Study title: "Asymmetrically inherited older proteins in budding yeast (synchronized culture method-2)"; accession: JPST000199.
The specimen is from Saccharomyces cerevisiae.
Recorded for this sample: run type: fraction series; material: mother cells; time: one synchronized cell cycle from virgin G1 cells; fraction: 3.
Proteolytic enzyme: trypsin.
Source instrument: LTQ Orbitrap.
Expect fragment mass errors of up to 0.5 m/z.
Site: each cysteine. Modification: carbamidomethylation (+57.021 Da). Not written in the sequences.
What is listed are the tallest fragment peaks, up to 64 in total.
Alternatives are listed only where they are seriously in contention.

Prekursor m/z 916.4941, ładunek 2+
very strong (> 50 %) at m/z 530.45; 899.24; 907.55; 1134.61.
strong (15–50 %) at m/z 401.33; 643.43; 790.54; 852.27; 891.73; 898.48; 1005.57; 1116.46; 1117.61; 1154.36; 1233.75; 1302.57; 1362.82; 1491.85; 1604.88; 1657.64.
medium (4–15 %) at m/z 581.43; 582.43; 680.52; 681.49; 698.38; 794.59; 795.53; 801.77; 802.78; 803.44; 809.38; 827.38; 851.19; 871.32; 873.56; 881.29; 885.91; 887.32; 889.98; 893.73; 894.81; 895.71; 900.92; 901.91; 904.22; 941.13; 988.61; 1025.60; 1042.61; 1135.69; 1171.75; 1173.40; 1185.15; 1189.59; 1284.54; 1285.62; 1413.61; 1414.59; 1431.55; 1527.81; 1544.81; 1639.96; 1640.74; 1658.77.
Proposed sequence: QVLEEVENTFIELLR (high)
Intensity explained: 55% | Cleavages seen: 11 of 14 | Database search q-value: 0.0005 | Source protein: Inositol monophosphatase 2 (INM2, Q05533) | Position in protein: 6-20 | Stretches of unproven order: Q1-V2, N8-T9, L14-R15
Ion assignments: precursor-H2O 2+ (907.55) | y9 (1134.61) | y4 (530.45) | y8 (1005.57) | y10 (1233.75) | y6 (790.54) | y11 (1362.82) | y13 (1604.88) | b11 (1302.57) | y5 (643.43) | y12 (1491.85) | y3 (401.33) | y9 13C (1135.69) | b9-NH3 (1025.60) | b14-H2O (1639.96) | b6 (698.38) | b7 (827.38) | b6-NH3 (681.49) | b10 (1189.59) | b5-NH3 (582.43) | b7-H2O (809.38) | b5-H2O (581.43) | b13 (1544.81) | b13-NH3 (1527.81) | b6-H2O (680.52) | b10-H2O (1171.75) | b12-NH3 (1414.59) | y8-NH3 (988.61) | y7-H2O (873.56) | b9 (1042.61) | b12-H2O (1413.61)